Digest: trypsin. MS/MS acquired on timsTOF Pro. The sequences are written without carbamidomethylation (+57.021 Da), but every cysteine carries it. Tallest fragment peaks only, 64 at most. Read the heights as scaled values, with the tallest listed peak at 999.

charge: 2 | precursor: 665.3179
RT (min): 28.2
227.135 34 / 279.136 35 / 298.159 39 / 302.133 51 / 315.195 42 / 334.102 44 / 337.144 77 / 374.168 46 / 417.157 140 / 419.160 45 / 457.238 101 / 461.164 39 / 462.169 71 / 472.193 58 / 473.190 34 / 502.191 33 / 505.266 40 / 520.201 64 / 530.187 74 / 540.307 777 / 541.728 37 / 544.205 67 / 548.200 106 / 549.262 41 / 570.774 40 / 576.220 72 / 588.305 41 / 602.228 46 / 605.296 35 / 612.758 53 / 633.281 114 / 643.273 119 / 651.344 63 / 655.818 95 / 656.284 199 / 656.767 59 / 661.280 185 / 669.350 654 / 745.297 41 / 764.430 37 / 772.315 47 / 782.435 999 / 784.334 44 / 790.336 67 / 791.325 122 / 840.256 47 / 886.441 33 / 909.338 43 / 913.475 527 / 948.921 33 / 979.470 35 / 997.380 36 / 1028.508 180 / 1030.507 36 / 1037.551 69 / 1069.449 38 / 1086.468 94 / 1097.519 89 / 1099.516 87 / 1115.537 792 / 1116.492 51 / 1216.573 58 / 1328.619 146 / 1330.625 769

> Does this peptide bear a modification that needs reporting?
Negative.

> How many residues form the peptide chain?
It has 12 residues.

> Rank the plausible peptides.
DVSDMLEPQAPK
Reliability: secure, 99%

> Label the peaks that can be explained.
227.135 y2-NH3, 302.133 b3, 315.195 y3, 334.102 SDM internal, 417.157 b4, 457.238 y8 2+, 520.201 a5, 530.187 b5-H2O, 540.307 y5, 548.200 b5, 549.262 y10-H2O 2+, 643.273 b6-H2O, 651.344 y6-H2O, 661.280 b6, 669.350 y6, 764.430 y7-H2O, 772.315 b7-H2O, 782.435 y7, 790.336 b7, 913.475 y8, 1028.508 y9, 1069.449 b10-NH3, 1086.468 b10, 1097.519 y10-H2O, 1115.537 y10

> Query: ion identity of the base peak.
The ion at m/z 782.435 is y7, corresponding to the last 7 residues (LEPQAPK), charge 1+.

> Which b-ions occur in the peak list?
b3, b4, b5, b6, b7 and b10.